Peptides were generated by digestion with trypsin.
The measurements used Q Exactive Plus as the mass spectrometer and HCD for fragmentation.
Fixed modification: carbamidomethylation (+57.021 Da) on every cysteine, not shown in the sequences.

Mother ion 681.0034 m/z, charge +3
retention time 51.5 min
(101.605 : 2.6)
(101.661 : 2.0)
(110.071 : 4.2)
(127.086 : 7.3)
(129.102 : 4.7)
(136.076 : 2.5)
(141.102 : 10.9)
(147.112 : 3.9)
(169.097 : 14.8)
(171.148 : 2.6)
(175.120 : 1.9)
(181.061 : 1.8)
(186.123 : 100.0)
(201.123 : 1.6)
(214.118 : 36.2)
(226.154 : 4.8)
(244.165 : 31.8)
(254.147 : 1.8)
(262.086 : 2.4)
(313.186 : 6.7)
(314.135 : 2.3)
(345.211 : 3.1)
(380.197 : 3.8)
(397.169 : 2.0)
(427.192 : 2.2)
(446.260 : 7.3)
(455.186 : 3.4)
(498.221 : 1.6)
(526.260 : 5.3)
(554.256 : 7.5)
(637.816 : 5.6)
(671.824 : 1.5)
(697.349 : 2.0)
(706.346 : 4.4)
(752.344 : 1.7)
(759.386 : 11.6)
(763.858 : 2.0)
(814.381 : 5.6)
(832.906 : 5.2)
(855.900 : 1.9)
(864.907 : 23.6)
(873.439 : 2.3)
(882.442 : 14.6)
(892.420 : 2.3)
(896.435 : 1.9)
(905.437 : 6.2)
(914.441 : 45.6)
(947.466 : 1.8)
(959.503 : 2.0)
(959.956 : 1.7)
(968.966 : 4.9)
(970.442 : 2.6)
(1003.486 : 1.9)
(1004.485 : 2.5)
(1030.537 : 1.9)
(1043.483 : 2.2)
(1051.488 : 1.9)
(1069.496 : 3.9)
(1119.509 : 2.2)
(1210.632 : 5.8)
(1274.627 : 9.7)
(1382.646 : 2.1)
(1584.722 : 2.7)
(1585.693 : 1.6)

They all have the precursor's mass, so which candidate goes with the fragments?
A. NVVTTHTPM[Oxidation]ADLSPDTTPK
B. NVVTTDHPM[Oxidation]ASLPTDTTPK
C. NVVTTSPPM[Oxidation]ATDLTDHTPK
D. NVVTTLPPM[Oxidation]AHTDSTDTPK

B
Matches among the b and y ions: 10 for A, 17 for B, 10 for C and 10 for D.

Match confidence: 99%
Fragment assignments: imm. H (110.071), y(1)-18 (129.102), y(1) (147.112), a(2) (186.123), int. VT (201.123), b(2) (214.118), y(2)-18 (226.154), y(2) (244.165), b(3) (313.186), int. PTD (314.135), y(3) (345.211), y(7)^2 (380.197), y(4) (446.260), int. TTDH (455.186), y(12)^2 (637.816), y(13)^2 (706.346), y(7) (759.386), y(14)^2 (763.858), y(15)^2 (814.381), y(16)-64^2 (832.906), y(16)-18^2 (855.900), y(16)^2 (864.907), y(17)-64^2 (882.442), y(17)-18^2 (905.437), y(17)^2 (914.441), y(9) (959.503), y(10) (1030.537), y(12)-64 (1210.632), y(12) (1274.627)